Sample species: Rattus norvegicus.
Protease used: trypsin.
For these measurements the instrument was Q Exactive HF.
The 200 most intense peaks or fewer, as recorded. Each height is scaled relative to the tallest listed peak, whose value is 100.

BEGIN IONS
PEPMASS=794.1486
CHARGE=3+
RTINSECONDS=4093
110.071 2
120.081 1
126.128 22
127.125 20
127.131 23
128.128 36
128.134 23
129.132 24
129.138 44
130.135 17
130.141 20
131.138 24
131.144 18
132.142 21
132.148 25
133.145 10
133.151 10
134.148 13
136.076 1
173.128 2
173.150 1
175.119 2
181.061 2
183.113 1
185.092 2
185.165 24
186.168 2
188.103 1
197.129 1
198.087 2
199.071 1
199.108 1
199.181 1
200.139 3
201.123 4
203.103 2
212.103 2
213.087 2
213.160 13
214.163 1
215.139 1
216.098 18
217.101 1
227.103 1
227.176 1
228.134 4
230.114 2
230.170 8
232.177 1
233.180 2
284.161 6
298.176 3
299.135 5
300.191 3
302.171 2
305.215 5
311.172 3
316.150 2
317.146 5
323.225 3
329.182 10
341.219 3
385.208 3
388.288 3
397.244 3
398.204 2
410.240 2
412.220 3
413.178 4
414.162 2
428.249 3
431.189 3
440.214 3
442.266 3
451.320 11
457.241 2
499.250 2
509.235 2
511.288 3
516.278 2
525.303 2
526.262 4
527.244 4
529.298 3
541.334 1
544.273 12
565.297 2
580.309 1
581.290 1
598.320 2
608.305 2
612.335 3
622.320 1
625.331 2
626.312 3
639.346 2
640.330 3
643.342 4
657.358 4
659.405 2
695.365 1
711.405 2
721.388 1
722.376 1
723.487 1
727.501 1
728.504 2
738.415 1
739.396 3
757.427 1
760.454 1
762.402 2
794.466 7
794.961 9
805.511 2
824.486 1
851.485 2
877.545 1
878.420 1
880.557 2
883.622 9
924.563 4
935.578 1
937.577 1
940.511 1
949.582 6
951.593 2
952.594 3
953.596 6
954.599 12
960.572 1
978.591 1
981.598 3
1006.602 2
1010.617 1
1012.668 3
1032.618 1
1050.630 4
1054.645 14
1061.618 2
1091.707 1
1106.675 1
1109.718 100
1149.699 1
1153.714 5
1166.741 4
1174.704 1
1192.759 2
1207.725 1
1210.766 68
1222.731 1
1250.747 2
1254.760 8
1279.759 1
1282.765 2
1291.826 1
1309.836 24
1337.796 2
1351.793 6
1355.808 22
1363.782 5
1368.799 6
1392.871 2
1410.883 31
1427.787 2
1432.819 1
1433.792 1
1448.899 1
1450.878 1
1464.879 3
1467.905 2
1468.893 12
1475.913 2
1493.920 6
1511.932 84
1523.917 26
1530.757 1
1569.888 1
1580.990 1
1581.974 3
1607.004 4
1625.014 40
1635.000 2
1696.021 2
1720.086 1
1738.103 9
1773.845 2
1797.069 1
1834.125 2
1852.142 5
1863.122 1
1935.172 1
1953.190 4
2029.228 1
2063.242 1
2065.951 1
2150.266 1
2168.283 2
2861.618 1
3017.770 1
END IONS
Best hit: VISQTNLITTVTPEK[+304.2071]K[+304.2071]
Estimated confidence: firm, 99%
Mods: a TMTpro tag on K15 and a TMTpro tag on K16 | Formula: C94[13C]14H188N22[15N]4O32 | Precursor error: +0.2 ppm | Neutral mass: 2379.424 Da | Order taken from the database: V1-I2
Assigned peaks: reporter ion (126.128); reporter ion (127.125); reporter ion (127.131); reporter ion (128.128); reporter ion (128.134); reporter ion (129.132); reporter ion (129.138); reporter ion (130.135); reporter ion (130.141); reporter ion (131.138); reporter ion (131.144); reporter ion (132.142); reporter ion (132.148); reporter ion (133.145); reporter ion (133.151); reporter ion (134.148); internal-IS-CO (173.128); internal-IS-H2O (183.113); internal-TT-H2O (185.092); a2 (185.165); a2 isotope (186.168); internal-SQ-CO (188.103); internal-IT-H2O (197.129); internal-SQ-H2O (198.087); internal-TP (199.108); internal-LI-CO (199.181); internal-NL-CO (200.139); internal-IS (201.123); internal-TT (203.103); internal-QT-H2O (212.103); b2 (213.160); b2 isotope (214.163); internal-IT (215.139); internal-SQ (216.098); internal-SQ isotope (217.101); internal-PE (227.103); internal-LI (227.176); internal-NL (228.134); internal-QT (230.114); internal-TTV-H2O (284.161); internal-VTP (298.176); internal-SQT-H2O (299.135); b3 (300.191); internal-TTV (302.171); cleaved tag (305.215); internal-ISQ-H2O (311.172); internal-SQT (317.146); internal-ISQ (329.182); internal-NLI (341.219); b4-H2O (410.240); b4 (428.249); internal-SQTN (431.189); internal-TNLI (442.266); y1 (451.320); internal-QTNL (457.241); b5-H2O (511.288); b5 (529.298); b6-H2O (625.331); b6-NH3 (626.312); b6 (643.342); internal-PEK[+304.2071] (659.405); b7-H2O (738.415); b7-NH3 (739.396); internal-TPEK[+304.2071] (760.454); y2 (883.622); y3 (1012.668); y13-NH3 2+ (1032.618); y4-H2O (1091.707); y4 (1109.718); y5-H2O (1192.759); y5 (1210.766); y6-H2O (1291.826); y6 (1309.836); y7-H2O (1392.871); y7 (1410.883); y8-H2O (1493.920); y8 (1511.932); y9-H2O (1607.004); y9 (1625.014); y10-H2O (1720.086); y10 (1738.103); y11-H2O (1834.125); y11 (1852.142); y12-H2O (1935.172); y12 (1953.190); y13-H2O (2063.242); y14-H2O (2150.266); y14 (2168.283)